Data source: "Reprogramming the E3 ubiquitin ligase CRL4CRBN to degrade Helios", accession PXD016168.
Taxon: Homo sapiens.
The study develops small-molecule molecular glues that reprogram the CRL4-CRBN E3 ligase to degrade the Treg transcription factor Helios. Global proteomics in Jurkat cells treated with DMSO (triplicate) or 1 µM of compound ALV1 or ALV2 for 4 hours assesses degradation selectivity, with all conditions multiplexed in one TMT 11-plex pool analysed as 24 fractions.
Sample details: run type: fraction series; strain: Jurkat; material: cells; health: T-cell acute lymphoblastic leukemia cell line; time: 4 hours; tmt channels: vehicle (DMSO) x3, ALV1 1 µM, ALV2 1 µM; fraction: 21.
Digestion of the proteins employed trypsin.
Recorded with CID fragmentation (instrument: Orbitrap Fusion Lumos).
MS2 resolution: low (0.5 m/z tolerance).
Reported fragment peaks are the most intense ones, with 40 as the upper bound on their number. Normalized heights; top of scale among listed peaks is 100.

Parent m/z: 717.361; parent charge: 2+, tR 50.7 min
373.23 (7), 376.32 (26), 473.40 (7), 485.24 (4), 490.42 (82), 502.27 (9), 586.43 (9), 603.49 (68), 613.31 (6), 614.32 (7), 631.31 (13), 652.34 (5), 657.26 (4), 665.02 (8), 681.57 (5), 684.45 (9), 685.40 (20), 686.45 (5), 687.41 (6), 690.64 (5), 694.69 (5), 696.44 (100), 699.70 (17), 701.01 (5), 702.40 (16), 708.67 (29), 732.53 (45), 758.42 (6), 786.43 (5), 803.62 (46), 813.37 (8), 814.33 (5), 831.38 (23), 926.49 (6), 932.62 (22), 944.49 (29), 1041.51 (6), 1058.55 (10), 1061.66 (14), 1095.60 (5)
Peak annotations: y(1) +K[TMT6plex] 376.32, y(2) +N 490.42, y(3) +L 603.49, y(4) +E 732.53, y(5) +A 803.62, y(6) +E 932.62, y(7) +E 1061.66, b(3) +WGE 373.23, b(4) +E 502.27, b(5) +E 631.31, b(6) +A 702.40, b(7) +E 831.38, b(8) +L 944.49, b(9) +N 1058.55, y(2)-NH3 473.40, y(3)-NH3 586.43, b(4)-NH3 485.24, b(5)-H2O 613.31, b(5)-NH3 614.32, b(6)-H2O 684.45, b(7)-H2O 813.37, b(8)-H2O 926.49, b(9)-NH3 1041.51, prec-H2O++ 708.67, b(7)-H2O isotope 814.33
Best candidate: WGEEEAELNK[TMT6plex]
ID confidence: 99%
Not ruled out: none
Molecular formula: C60[13C]4H97N14[15N]O22 | Monoisotopic mass: 1432.7037 Da | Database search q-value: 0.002 | Protein's organism: Homo sapiens | Order not fixed by the main ion series: W1-E3